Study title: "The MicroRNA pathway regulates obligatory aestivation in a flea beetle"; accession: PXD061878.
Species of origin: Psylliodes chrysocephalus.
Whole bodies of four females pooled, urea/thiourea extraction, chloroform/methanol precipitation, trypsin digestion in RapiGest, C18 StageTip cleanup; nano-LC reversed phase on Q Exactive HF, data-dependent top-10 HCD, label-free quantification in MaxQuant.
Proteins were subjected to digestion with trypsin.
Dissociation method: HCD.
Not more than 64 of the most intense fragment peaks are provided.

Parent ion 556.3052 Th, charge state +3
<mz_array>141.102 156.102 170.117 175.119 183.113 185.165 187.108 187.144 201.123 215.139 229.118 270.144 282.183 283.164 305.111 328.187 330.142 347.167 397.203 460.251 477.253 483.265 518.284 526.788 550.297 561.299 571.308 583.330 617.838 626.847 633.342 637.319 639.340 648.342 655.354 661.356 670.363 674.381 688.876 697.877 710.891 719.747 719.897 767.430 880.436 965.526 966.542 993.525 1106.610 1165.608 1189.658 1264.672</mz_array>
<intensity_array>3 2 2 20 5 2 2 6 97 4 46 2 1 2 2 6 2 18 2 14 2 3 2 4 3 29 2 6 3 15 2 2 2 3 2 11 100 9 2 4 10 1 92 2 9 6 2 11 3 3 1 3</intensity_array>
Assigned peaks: none
Sequence: no peptide assigned